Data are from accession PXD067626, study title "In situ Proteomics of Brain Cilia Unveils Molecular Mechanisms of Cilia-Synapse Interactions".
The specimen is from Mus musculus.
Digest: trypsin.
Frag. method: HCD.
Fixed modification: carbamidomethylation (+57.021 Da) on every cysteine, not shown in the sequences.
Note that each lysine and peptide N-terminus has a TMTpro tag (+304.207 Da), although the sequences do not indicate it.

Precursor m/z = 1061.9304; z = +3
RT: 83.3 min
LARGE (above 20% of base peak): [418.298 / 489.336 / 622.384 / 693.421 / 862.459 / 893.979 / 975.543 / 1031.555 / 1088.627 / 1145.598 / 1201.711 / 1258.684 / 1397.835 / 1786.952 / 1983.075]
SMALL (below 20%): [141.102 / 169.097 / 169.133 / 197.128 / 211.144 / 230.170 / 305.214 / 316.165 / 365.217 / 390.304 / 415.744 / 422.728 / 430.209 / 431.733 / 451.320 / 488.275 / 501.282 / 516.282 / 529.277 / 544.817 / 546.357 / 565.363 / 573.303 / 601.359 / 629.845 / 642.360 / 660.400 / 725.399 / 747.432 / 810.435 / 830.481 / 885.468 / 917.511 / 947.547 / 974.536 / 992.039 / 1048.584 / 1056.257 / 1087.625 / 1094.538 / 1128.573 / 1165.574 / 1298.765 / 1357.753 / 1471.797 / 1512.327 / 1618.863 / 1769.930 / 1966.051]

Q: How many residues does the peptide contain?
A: 26 residues long.

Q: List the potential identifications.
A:
* LAGNSDLILPVPAFNVINGGSHAGNK (very strong, 99%)

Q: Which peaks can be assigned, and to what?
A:
141.102 → internal PA-CO
169.097 → internal PA
169.133 → internal PV-CO
197.128 → internal PV
211.144 → internal LP
305.214 → tag ion
316.165 → internal PAF
365.217 → internal PVPA
390.304 → a1
415.744 → y5^2+
418.298 → b1
430.209 → internal PAFN
451.320 → y1
489.336 → b2
516.282 → y8^2+
529.277 → internal PAFNV
546.357 → b3
565.363 → y2
573.303 → y9^2+
622.384 → y3
629.845 → y10^2+
642.360 → internal PAFNVI
660.400 → b4
693.421 → y4
747.432 → b5
830.481 → y5
862.459 → b6
885.468 → y15-NH3^2+
893.979 → y15^2+
917.511 → y6
947.547 → a7
974.536 → y7
975.543 → b7
992.039 → y17^2+
1031.555 → y8
1048.584 → y18^2+
1056.257 → parent-NH3^3+
1088.627 → b8
1128.573 → y9-NH3
1145.598 → y9
1201.711 → b9
1258.684 → y10
1298.765 → b10
1357.753 → y11
1397.835 → b11
1471.797 → y12
1618.863 → y13
1769.930 → y15-NH3
1786.952 → y15
1966.051 → y17-NH3
1983.075 → y17

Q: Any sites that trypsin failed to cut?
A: Missed sites: 0.